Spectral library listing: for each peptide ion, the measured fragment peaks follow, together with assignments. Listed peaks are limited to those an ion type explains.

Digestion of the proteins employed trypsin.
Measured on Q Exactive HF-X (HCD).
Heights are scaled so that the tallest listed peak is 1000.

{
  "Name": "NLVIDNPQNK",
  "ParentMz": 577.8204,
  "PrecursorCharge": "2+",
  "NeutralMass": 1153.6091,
  "Mz": [101.073, 129.104, 130.088, 147.115, 200.142, 228.137, 261.159, 310.181, 327.207, 340.165, 469.247, 486.274, 600.317, 715.347, 828.432, 927.502],
  "i": [55, 321, 148, 553, 1000, 503, 50, 37, 383, 76, 62, 304, 192, 234, 486, 402],
  "ann": ["Imm-Q", "y1-H2O", "y1-NH3", "y1", "a2", "b2", "y2", "b3-NH3", "b3", "internal-NPQ", "y4-NH3", "y4", "y5", "y6", "y7", "y8"]
}
Match probability: 99%